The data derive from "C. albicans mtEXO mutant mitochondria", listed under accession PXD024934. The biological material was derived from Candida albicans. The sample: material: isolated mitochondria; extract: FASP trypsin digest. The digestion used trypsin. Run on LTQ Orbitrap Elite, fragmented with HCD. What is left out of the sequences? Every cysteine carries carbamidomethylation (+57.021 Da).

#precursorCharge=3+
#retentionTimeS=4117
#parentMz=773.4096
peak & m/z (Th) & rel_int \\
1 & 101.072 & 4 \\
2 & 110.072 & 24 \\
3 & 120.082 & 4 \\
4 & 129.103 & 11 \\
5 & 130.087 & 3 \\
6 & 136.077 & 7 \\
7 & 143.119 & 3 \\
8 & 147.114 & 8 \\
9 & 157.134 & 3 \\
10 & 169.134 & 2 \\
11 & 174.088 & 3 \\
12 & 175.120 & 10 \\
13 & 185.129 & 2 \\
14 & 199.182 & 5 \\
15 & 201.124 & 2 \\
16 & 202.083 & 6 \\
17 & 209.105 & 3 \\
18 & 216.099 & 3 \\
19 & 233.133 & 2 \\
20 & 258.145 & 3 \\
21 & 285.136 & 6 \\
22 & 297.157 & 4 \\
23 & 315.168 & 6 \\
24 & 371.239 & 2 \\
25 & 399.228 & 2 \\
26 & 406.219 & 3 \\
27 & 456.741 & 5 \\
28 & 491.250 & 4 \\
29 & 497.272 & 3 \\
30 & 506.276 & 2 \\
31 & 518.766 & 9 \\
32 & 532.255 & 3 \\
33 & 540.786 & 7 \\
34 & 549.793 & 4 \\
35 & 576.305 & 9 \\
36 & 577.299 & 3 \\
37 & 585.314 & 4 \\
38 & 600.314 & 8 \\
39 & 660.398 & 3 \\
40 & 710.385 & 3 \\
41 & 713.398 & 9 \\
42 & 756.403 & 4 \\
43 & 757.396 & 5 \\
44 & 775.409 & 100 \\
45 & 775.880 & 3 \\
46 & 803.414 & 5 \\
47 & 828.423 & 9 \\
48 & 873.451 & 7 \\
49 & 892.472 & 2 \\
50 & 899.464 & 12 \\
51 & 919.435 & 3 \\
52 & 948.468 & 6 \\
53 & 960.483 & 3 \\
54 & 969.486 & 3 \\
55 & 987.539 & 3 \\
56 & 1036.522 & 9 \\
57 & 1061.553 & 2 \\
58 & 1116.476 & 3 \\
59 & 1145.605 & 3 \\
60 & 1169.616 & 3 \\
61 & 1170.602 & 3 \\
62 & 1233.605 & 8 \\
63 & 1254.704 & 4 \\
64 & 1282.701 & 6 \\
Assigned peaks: 175.120 -> y1, 600.314 -> y5, 713.398 -> y6, 828.423 -> y7, 899.464 -> y8, 1036.522 -> y9, 518.766 -> y9++, 406.219 -> b6++, 456.741 -> b7++, 506.276 -> b8++, 549.793 -> b9++, 1169.616 -> b10, 585.314 -> b10++, 1282.701 -> b11, 710.385 -> b12++, 803.414 -> b14++, 497.272 -> b8-H2O++, 540.786 -> b9-H2O++, 576.305 -> b10-H2O++, 371.239 -> a3, 1254.704 -> a11, 258.145 -> VSA internal, 297.157 -> PQA internal, 101.072 -> imm Q, 110.072 -> imm H, 120.082 -> imm F
Rank 1: LREQHFTVSAIHADLPQAER (99%)
PTMs: none
Matched intensity: 40%
Backbone bonds with an ion: 11 of 19
From protein: ATP-dependent RNA helicase eIF4A (TIF1, P87206)
Organism: Candida albicans
Residues the ladder does not order: L1-F6, P16-E19